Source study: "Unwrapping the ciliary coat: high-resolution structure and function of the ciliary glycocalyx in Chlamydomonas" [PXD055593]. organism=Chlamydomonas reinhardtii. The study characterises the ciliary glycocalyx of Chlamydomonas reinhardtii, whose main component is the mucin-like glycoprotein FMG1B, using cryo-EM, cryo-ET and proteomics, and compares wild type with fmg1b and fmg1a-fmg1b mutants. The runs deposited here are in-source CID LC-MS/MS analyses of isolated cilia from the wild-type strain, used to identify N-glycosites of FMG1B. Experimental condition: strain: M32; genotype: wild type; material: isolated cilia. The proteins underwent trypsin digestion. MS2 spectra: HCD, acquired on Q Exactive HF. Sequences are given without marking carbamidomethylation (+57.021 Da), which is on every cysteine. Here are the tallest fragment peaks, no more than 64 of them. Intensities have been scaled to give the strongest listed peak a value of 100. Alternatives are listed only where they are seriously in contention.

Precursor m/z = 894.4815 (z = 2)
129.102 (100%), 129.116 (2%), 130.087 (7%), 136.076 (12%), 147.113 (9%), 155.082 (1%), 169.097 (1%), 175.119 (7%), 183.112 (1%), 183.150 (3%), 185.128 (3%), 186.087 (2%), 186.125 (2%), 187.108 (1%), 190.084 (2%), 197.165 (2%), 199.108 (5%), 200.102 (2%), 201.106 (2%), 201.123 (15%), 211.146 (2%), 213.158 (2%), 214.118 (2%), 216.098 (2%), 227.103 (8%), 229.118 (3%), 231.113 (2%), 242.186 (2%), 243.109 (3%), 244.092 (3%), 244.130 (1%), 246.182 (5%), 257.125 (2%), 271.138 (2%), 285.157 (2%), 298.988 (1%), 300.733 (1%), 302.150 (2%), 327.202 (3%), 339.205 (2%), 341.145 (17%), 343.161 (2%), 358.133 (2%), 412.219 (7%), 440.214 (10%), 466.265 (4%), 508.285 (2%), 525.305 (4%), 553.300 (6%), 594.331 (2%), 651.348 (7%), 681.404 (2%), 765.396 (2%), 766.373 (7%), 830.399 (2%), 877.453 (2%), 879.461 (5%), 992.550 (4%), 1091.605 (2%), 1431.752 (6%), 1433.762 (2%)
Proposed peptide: DLKPENVLIDGQGYVK
Probability: 0.99
Modified residues: none | Error: +1.1 ppm | Species: Chlamydomonas reinhardtii | Stretches of unproven order: D1-L2, P4-N6, G13-Y14
Assigned peaks: y_1-H2O = 129.10 | y_1-NH3 = 130.09 | immonium Y = 136.08 | y_1 = 147.11 | a_2 = 201.12 | b_2 = 229.12 | int. GQG = 243.11 | y_2 = 246.18 | int. NVL = 327.20 | b_3-H2O = 339.21 | int. PEN = 341.15 | int. ENV = 343.16 | int. PENV = 440.21 | y_4 = 466.27 | int. PENVL = 553.30 | y_5 = 594.33 | y_6 = 651.35 | y_7 = 766.37 | y_8 = 879.46 | y_9 = 992.55 | y_10 = 1091.61 | y_13 = 1431.75